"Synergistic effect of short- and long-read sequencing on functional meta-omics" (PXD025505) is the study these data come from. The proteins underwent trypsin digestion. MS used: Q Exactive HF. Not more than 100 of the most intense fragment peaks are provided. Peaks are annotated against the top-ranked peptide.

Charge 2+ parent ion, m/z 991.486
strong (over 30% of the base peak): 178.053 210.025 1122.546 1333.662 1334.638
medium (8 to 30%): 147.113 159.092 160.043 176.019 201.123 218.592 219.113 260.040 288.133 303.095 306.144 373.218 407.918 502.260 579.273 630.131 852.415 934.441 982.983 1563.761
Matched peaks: 147.113 (y1 +K), 1122.546 (y10), 1333.662 (y12 +PN), 1563.761 (y14 +TE), 219.113 (b2 +FA), 306.144 (b3 +S), 288.133 (b3-H2O), 502.260 (b5-H2O), 982.983 (prec-NH3^2), 201.123 (internal SL)
Best candidate: FASLTEPNPSYHGVSFTK
P(correct): 90%
Calculated mass: 1980.9581 Da; Matched intensity: 45%